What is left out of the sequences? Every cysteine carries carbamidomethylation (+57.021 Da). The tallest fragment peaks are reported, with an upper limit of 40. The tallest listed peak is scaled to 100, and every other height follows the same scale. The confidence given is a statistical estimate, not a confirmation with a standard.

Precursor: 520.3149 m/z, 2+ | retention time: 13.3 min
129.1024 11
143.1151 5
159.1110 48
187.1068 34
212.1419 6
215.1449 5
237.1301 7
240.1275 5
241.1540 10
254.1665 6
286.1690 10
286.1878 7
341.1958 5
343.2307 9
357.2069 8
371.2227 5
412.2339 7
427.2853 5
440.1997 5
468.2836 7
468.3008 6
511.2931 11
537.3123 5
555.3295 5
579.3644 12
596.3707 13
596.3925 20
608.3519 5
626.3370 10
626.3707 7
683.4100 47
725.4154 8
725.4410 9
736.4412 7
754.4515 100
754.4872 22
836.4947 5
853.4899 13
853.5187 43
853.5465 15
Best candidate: SVVASPRPVK
ID confidence: firm
Alternative assignments: nothing close
Elemental formula: C46H82N14O13
Monoisotopic mass: 1038.6186 Da
Intensity explained: 64%
Species: Mus musculus
Observed mass: 1038.615 Da
Residues the ladder does not order: S1-V2, P6-R7, P8-K10
Identified fragments: 343.2307 is y3, 596.3925 is y5, 683.4100 is y6, 754.4515 is y7, 853.5187 is y8, 187.1068 is b2, 286.1690 is b3, 357.2069 is b4, 129.1024 is y1-18, 579.3644 is y5-17, 736.4412 is y7-18, 836.4947 is y8-17, 468.2836 is y9-17^2, 159.1110 is a2

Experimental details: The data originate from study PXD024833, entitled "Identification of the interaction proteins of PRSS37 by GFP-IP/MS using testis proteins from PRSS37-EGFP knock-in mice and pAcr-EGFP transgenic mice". Sample organism: Mus musculus. Conditions of this sample: material: testis; genotype: PRSS37-EGFP knock-in heterozygous; extract: anti-GFP immunoprecipitation. For digestion, trypsin was used. The mass spectrometer was TripleTOF 5600.